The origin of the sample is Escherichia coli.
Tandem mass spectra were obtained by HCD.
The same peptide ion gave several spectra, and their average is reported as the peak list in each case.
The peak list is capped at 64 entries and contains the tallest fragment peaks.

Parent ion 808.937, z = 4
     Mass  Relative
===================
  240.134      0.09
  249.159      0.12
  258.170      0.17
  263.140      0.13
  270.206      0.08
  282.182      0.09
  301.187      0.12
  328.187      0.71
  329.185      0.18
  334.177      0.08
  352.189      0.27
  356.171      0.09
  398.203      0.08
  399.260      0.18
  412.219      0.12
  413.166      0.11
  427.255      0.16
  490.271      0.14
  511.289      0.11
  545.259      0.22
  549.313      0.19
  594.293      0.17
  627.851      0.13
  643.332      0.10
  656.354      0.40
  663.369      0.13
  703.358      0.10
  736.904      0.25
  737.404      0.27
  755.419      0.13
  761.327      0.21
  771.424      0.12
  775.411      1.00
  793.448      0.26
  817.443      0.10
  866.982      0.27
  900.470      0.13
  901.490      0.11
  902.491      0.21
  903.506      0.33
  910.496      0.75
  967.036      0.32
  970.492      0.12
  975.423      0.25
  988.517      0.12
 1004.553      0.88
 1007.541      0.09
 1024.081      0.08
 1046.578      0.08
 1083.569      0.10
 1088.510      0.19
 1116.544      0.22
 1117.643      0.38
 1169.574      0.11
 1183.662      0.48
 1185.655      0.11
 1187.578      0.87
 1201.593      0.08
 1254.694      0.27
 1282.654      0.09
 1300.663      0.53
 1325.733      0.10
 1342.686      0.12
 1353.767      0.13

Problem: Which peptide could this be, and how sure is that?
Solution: IVDVSEKESEALLSFLFAHITKPEFQVR, 0.99

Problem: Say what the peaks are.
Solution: 328.187 is b3; 329.185 is b3 isotope; 356.171 is internal FAH; 399.260 is a4; 427.255 is b4; 549.313 is y4; 594.293 is b11(2+); 627.851 is y10(2+); 643.332 is b6; 663.369 is y11(2+); 736.904 is y12(2+); 737.404 is y12(2+) isotope; 771.424 is b7; 775.411 is y6; 793.448 is y13(2+); 866.982 is y14(2+); 900.470 is b8; 901.490 is y15-H2O(2+); 903.506 is y7; 910.496 is y15(2+); 967.036 is y16(2+); 1004.553 is y8; 1116.544 is b10; 1117.643 is y9; 1169.574 is b11-H2O; 1187.578 is b11; 1254.694 is y10; 1282.654 is b12-H2O; 1300.663 is b12; 1325.733 is y11

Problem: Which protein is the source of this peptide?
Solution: Alpha-ketoglutarate-dependent taurine dioxygenase (tauD, P37610), residues 210 to 237.

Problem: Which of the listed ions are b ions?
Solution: b3, b4, b6, b7, b8, b10, b11 and b12.

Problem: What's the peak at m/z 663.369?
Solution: For m/z 663.369, the assignment is y11(2+): the last 11 residues (AHITKPEFQVR), charge 2+.